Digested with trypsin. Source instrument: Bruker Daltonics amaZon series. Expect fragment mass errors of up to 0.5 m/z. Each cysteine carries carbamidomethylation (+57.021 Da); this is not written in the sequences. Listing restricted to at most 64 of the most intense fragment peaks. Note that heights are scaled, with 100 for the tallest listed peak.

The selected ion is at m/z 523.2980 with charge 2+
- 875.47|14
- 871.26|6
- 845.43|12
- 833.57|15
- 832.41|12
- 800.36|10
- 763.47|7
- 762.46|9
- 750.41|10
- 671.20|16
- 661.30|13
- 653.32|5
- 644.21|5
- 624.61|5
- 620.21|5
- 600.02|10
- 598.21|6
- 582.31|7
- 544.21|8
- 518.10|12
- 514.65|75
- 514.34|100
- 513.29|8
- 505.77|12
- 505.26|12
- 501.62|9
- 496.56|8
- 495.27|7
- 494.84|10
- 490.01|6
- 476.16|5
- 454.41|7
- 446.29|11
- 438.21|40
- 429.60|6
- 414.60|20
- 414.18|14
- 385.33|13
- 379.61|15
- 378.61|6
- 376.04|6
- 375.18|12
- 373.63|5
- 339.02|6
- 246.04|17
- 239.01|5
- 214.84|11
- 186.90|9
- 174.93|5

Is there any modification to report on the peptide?
No, there is none to report.

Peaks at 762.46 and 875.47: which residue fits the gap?
The spacing comes out at 113.01. That corresponds to leucine or isoleucine (L/I), residue mass 113.08.

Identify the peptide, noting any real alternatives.
GILTQSAEAR, probability 0.99

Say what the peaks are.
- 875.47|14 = y8
- 871.26|6 = b9
- 845.43|12 = ?
- 833.57|15 = ?
- 832.41|12 = ?
- 800.36|10 = b8
- 763.47|7 = ?
- 762.46|9 = y7
- 750.41|10 = ?
- 671.20|16 = b7
- 661.30|13 = y6
- 653.32|5 = b7-H2O
- 644.21|5 = y6-NH3
- 624.61|5 = ?
- 620.21|5 = ?
- 600.02|10 = ?
- 598.21|6 = ?
- 582.31|7 = b6-H2O
- 544.21|8 = ?
- 518.10|12 = ?
- 514.65|75 = ?
- 514.34|100 = precursor-H2O^2+
- 513.29|8 = b5
- 505.77|12 = ?
- 505.26|12 = ?
- 501.62|9 = ?
- 496.56|8 = ?
- 495.27|7 = b5-H2O
- 494.84|10 = y9^2+
- 490.01|6 = ?
- 476.16|5 = ?
- 454.41|7 = ?
- 446.29|11 = y4
- 438.21|40 = y8^2+
- 429.60|6 = ?
- 414.60|20 = ?
- 414.18|14 = ?
- 385.33|13 = b4
- 379.61|15 = ?
- 378.61|6 = ?
- 376.04|6 = ?
- 375.18|12 = y3
- 373.63|5 = ?
- 339.02|6 = ?
- 246.04|17 = y2
- 239.01|5 = ?
- 214.84|11 = ?
- 186.90|9 = ?
- 174.93|5 = y1

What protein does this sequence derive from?
Aminotransferase class I and II (dsmv_0378, S7V2T7), residues 37 to 46.